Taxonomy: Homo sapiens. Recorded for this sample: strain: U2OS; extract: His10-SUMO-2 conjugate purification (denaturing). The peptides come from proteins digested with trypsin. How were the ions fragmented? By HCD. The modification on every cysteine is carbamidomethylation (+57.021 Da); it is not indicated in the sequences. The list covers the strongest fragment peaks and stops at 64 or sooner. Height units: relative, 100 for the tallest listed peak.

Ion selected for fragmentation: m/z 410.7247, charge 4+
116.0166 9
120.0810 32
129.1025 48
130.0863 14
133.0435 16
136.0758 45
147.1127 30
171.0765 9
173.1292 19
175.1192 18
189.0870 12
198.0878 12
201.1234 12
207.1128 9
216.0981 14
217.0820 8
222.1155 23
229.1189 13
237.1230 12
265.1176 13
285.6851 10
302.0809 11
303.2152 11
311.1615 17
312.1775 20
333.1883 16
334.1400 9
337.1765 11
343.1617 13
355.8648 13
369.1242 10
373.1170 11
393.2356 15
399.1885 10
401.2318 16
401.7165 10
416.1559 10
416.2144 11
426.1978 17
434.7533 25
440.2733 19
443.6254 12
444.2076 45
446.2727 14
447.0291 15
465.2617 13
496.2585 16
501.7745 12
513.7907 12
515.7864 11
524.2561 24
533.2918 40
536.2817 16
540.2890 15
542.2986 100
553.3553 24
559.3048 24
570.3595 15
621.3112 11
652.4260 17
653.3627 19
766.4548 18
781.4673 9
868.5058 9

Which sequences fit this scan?
LDNTLGGTSEVIHRK
How sure: 0.99

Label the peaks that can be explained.
542.2986 = y10(2+), 129.1025 = y1-H2O, 444.2076 = b4, 533.2918 = y10-H2O(2+), 147.1127 = y1, 434.7533 = y7(2+), 553.3553 = y4, 440.2733 = y3, 652.4260 = y5, 426.1978 = b4-H2O, 216.0981 = internal GGT, 130.0863 = y1-NH3, 343.1617 = b3, 229.1189 = b2, 513.7907 = y9(2+), 198.0878 = internal GGT-H2O, 201.1234 = a2, 303.2152 = y2, 416.2144 = a4, 868.5058 = y7, 781.4673 = y6